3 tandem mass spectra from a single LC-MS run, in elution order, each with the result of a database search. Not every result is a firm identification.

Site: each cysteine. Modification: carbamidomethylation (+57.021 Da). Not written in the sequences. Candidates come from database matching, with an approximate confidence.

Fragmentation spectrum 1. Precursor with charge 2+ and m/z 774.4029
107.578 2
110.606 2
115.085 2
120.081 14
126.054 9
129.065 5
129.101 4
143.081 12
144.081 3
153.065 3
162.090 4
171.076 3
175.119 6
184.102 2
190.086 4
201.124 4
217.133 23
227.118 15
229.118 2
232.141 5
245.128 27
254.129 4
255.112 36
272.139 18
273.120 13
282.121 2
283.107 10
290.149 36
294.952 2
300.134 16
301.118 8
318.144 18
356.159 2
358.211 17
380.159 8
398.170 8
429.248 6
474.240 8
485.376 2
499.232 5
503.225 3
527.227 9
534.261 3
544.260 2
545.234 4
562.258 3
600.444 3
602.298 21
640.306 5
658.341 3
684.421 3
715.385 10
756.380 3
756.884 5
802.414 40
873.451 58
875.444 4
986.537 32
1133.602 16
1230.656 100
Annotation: [(175.119, "y1 +R"), (232.141, "y2 +G"), (474.240, "y4 +NQ"), (602.298, "y5 +Q"), (715.385, "y6 +I"), (802.414, "y7 +S"), (873.451, "y8 +A"), (986.537, "y9 +L"), (1133.602, "y10 +F"), (1230.656, "y11 +P"), (171.076, "b1 +[Acetyl]-Q"), (318.144, "b2 +F"), (562.258, "b4 +PF"), (300.134, "b2-H2O"), (301.118, "b2-NH3"), (398.170, "b3-NH3"), (545.234, "b4-NH3"), (143.081, "a1"), (290.149, "a2"), (201.124, "SI internal"), (217.133, "FP-CO internal"), (245.128, "FP internal"), (358.211, "PFL internal"), (429.248, "PFLA internal"), (120.081, "immonium F")]
Potential peptides:
  [Acetyl]-QFPFLASIQNQGR: low, 45%

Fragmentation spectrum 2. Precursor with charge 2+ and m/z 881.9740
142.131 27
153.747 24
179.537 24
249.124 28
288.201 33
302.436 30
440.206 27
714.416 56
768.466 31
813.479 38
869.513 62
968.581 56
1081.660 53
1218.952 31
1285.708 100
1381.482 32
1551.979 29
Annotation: [(288.201, "y2 +LR"), (714.416, "y6"), (813.479, "y7 +V"), (1285.708, "y11"), (249.124, "b2 +TF")]
Potential peptides:
  TFQTPDFIVPLTDLR: high, 90%

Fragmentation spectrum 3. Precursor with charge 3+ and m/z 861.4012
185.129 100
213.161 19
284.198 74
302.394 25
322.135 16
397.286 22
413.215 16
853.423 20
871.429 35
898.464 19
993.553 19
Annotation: no ion series assigned
Potential peptides: no peptide assigned

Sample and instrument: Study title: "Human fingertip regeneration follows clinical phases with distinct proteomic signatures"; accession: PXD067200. Biological source: Homo sapiens. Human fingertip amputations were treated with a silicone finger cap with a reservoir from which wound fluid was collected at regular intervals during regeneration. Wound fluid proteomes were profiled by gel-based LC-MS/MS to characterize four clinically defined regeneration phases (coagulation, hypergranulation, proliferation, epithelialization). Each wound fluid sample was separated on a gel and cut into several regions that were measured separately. Sample details: material: wound fluid; clinical group: fingertip amputation wound; treatment: silicone finger cap. Proteolysis was carried out with trypsin. The instrument was Q Exactive HF.